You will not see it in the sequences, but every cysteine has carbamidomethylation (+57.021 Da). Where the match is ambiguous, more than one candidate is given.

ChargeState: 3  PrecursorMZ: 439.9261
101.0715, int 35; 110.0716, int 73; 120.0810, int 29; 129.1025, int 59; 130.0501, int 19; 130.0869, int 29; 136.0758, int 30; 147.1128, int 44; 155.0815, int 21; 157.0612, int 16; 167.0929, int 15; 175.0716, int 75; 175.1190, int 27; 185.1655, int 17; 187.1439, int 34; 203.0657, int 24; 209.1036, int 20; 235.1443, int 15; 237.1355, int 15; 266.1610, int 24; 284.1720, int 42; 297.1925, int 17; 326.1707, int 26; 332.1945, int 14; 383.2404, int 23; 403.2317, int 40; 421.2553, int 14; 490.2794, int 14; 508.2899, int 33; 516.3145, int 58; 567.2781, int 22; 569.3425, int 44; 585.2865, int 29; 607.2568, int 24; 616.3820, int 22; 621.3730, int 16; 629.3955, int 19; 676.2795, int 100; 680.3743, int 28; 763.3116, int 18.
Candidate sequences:
1. VLHASLQSVVHK (confidence 99%)
Mods: none
Calculated mass: 1316.7565 Da
Precursor error: +0.0 ppm
Cleavages seen: 7 of 11
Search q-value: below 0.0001
Protein match: Exosome complex component RRP42 (EXOSC7, Q15024)
Position in protein: 265-276
Protein's organism: Homo sapiens
Measured neutral mass: 1316.756 Da
Residues the ladder does not order: V1-A4, S8-V9
Annotated peaks: 101.0715 -> imm. Q; 110.0716 -> imm. H; 129.1025 -> y_1-H2O; 130.0869 -> y_1-NH3; 147.1128 -> y_1; 185.1655 -> a_2; 266.1610 -> y_2-H2O; 284.1720 -> y_2; 383.2404 -> y_3; 421.2553 -> b_4; 490.2794 -> b_5-H2O; 508.2899 -> b_5; 569.3425 -> y_5; 621.3730 -> b_6; 680.3743 -> y_6-NH3

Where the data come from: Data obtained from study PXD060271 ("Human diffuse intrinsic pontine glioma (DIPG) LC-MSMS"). Organism: Homo sapiens. Sample details: material: cells; extract: anti-Flag immunoprecipitation. Enzyme: trypsin. Acquisition details: instrument Q Exactive HF, fragmentation HCD.